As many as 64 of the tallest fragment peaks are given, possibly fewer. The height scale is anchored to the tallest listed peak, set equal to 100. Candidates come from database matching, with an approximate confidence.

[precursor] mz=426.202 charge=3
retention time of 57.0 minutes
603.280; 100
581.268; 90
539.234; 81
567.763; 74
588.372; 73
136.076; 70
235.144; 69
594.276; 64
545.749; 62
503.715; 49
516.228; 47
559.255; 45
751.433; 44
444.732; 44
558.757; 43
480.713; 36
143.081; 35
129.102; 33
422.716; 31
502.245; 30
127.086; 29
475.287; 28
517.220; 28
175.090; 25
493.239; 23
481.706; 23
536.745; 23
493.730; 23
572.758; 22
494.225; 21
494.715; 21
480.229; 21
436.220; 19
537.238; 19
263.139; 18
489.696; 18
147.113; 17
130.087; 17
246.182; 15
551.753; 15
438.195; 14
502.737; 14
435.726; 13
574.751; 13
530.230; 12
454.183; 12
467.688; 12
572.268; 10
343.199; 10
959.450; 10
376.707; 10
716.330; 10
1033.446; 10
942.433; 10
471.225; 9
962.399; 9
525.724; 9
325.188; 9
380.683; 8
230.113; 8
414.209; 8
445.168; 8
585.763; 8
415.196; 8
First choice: AAMDVYLTQVK, carrying a calcium ion in place of two protons (+37.947 Da) at an undetermined site, highly likely, 90%
Measured neutral mass: 1275.584 Da
Fragment matches: 147.113 -> y1; 246.182 -> y2; 475.287 -> y4; 588.372 -> y5; 751.433 -> y6; 502.245 -> y8 2+; 567.763 -> y9 2+; 603.280 -> y10 2+; 143.081 -> b2; 129.102 -> y1-H2O; 130.087 -> y1-NH3; 493.239 -> y8-H2O 2+; 493.730 -> y8-NH3 2+; 558.757 -> y9-H2O 2+; 559.255 -> y9-NH3 2+; 594.276 -> y10-H2O 2+; 325.188 -> int(LTQ-H2O); 343.199 -> int(LTQ); 136.076 -> Imm-Y

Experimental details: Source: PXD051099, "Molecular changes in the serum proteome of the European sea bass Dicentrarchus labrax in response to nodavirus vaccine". Species of origin: Dicentrarchus labrax. Sample details: material: blood serum. Proteins were subjected to digestion with trypsin. Measured on Orbitrap Exploris 480.